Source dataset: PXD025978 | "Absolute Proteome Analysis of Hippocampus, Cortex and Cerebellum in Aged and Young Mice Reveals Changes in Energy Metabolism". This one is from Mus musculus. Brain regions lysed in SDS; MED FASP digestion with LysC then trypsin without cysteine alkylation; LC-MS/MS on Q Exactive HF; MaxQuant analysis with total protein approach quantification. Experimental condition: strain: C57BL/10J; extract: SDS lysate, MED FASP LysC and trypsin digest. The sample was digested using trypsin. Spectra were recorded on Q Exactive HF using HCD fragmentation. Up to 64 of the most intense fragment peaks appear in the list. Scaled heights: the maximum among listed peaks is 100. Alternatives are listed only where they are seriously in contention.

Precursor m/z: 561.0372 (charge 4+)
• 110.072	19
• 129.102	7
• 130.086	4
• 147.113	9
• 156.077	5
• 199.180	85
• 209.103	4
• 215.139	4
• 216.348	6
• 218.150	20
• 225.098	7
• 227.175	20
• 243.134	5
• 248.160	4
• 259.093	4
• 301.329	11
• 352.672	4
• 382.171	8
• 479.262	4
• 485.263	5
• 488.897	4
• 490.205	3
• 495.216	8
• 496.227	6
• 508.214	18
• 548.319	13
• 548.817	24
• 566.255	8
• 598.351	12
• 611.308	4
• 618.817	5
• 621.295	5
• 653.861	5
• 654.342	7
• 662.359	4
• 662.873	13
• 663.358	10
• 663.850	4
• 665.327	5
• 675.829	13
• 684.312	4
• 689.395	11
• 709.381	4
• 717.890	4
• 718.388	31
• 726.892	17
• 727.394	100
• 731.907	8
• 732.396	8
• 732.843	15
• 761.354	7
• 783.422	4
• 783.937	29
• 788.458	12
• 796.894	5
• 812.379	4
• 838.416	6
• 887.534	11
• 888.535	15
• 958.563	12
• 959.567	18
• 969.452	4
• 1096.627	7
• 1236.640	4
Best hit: LEDLHRRWDELETTTQAK - 0.90
Modifications: none
Elemental formula: C96H153N29O33
Calculated mass: 2240.1186 Da
Intensity explained: 13%
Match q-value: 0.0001
Protein: Spectrin beta chain (Sptbn2, Q68FG2)
Taxon: Mus musculus
Neutral mass: 2240.120 Da
Peak identities:
y2 218.150
immonium H 110.072
b10(2+) 675.829
y1 147.113
y1-18 129.102
b13-18(2+) 838.416
b12(2+) 796.894
b2 243.134
a2 215.139
b9(2+) 611.308
y1-17 130.086
Another precursor seems to contribute: LIEEVHAVVTVRDAK, charge 3, m/z 560.32; its peaks: b2 227.175, b4 485.263, y6 689.395, y7 788.458, y8 887.534, y9 958.563